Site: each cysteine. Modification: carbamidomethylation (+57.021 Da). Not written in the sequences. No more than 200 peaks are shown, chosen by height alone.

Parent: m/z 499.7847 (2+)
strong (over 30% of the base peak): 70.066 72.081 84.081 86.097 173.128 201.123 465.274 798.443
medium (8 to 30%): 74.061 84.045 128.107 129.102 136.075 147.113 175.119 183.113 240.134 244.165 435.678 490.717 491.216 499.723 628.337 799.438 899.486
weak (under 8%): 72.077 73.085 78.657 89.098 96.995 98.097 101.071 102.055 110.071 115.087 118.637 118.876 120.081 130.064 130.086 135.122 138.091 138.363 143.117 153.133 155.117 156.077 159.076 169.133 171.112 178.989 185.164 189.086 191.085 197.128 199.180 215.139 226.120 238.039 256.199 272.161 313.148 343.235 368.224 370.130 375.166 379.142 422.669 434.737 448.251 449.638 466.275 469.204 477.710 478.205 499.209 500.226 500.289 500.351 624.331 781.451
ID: VTGLYPNTK(+6) - almost certain
PTMs: a heavy SILAC label on K9; Formula: C39[13C]6H73N11O14; Mass error: +0.9 ppm; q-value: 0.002; From protein: Contactin-2 (Cntn2, Q61330); Measured neutral mass: 997.555 Da; Order not fixed by the main ion series: G3-L4, N7-T8
Marked peaks:
72.081: imm. V
86.097: imm. L/I
465.274: y4
173.128: a2
70.066: imm. P
201.123: b2
798.443: y7
628.337: y5
136.075: imm. Y
899.486: y8
240.134: b3-H2O
74.061: imm. T
183.113: b2-H2O
159.076: int(TG)
143.117: int(GL-CO)
171.112: int(GL)
272.161: int(TGL)
153.133: y1
135.122: y1-H2O
73.085: imm. V iso1
466.275: y4 iso1
375.166: int(YPN)
313.148: int(PNT)
448.251: y4-NH3
368.224: y3

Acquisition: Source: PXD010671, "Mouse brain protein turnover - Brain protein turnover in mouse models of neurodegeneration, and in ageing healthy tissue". Derived from Mus musculus. Experimental condition: medium: heavy lysine (13C6-lysine) diet. Proteins were proteolysed with trypsin. Spectra were recorded on Q Exactive using HCD fragmentation.